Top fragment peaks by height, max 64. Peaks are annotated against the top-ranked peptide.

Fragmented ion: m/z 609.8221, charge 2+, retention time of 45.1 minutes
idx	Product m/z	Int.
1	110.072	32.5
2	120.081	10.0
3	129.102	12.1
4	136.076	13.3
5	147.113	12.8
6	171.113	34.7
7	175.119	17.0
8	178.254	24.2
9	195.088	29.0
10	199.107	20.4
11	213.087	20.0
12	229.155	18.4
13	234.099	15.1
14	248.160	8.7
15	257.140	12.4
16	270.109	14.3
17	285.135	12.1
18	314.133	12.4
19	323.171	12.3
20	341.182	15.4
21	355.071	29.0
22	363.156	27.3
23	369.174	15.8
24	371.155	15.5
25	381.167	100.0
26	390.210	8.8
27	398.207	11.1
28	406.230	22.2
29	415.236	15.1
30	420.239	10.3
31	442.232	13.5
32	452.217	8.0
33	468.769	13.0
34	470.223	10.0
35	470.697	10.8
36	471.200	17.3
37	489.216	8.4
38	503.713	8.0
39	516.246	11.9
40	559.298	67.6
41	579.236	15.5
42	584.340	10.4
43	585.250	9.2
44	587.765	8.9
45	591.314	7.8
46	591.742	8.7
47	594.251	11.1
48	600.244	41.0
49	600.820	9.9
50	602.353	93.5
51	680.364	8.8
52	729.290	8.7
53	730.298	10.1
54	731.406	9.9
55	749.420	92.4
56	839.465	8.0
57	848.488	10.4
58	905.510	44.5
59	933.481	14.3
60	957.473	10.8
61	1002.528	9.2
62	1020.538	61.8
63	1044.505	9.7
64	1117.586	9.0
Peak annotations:
y1 +K: 147.11
y2 +T: 248.16
y4 +GT: 406.23
y6 +PV: 602.35
y7 +F: 749.42
y8 +V: 848.49
y9 +G: 905.51
y10 +D: 1020.54
y11 +P: 1117.59
y11^2+: 559.30
b2 +TP: 199.11
b3 +D: 314.13
b4 +G: 371.16
b5 +V: 470.22
y1-H2O: 129.10
y6-H2O: 584.34
y7-H2O: 731.41
y10-H2O: 1002.53
b5-H2O: 452.22
a2: 171.11
a5: 442.23
parent-H2O^2+: 600.82
int(PD): 213.09
int(PDG): 270.11
int(PDGV): 369.17
int(PDGVF): 516.25
F immonium: 120.08
Call: TPDGVFPVGTTK (prob. 0.99)
Modified residues: none; Formula: C55H87N13O18; Error: +0.4 ppm; Matched intensity: 51%; Bond coverage: 9 of 11; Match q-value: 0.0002; Specificity: one end was not made by the enzyme; Order not shown by the fragments: P7-V8, G9-T10

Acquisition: Species: Moorella thermoacetica ATCC 39073. Experimental condition: strain: ATCC 39073. The protease used was trypsin. Measured on Orbitrap Fusion Lumos (HCD).